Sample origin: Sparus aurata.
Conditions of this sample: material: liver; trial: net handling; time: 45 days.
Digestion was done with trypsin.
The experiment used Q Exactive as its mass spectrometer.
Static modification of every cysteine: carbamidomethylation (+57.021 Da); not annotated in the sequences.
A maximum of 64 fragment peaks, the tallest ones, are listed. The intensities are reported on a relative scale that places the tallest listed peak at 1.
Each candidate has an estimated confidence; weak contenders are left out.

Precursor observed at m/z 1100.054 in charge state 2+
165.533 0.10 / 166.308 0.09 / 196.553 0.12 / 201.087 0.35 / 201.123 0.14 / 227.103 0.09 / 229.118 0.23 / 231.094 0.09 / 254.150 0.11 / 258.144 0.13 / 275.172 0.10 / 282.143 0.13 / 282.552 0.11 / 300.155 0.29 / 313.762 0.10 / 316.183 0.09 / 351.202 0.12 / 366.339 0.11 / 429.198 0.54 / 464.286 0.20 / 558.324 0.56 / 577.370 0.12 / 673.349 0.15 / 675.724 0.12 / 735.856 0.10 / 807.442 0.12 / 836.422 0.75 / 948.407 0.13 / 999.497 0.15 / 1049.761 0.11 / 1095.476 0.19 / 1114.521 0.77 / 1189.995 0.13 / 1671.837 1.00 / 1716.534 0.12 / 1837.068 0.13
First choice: EVAEVPPGVLIFCDDPSVQK - 0.90
Monoisotopic mass: 2198.0929 Da; Bond coverage: 9 of 19; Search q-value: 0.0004; Organism: Sparus aurata; Precursor neutral mass: 2198.093 Da; Termini: one end was not made by the enzyme
Annotation: 201.087 [int AE] | 201.123 [a_2+] | 229.118 [b_2+] | 254.150 [int PGV] | 258.144 [y_2-NH3+] | 275.172 [y_2+] | 282.143 [b_3-H2O+] | 300.155 [b_3+] | 351.202 [int VPPG] | 429.198 [b_4+] | 464.286 [int PPGVL] | 558.324 [y_5+] | 577.370 [int PPGVLI] | 673.349 [y_6+] | 836.422 [y_15++] | 948.407 [y_8+] | 1095.476 [y_9+] | 1671.837 [y_15+]